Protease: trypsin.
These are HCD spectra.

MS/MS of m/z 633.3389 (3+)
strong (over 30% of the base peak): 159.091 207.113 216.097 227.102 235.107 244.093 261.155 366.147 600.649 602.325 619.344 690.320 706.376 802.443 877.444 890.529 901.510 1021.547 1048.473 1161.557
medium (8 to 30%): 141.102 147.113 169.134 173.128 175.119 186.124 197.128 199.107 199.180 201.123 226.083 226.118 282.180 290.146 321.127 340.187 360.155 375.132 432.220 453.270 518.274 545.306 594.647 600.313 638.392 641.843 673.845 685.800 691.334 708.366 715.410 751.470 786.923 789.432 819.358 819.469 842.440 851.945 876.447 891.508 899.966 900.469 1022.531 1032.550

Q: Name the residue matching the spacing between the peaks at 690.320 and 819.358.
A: Between the peaks lies a gap of 129.038, matching glutamate (E), for which the residue mass is 129.043.

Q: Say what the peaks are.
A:
y(1) +K	147.113
y(2) +N	261.155
y(4) +AW	518.274
y(6) +GD	690.320
y(7) +E	819.358
y(10) +GTA	1048.473
y(11) +L	1161.557
y(12)^2 +K(+57.02)	673.845
y(14)^2 +LL	786.923
y(16)^2 +PE	899.966
y(16)^3	600.313
b(2) +VP	197.128
b(16)^2	876.447
y(15)-H2O^2	842.440
b(8)-NH3	890.529
a(2)	169.134
int. GDA	244.093
int. PEL	340.187
int. PELL	453.270
int. PELLK(+57.02)L	751.470
W immonium	159.091
y(16)^3 M+1	600.649
y(16)^2 M+1	900.469

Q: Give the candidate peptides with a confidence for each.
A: VPELLK(+57.02)LGTAEGDAWNK
Confidence in the match: 0.90
Also possible: none found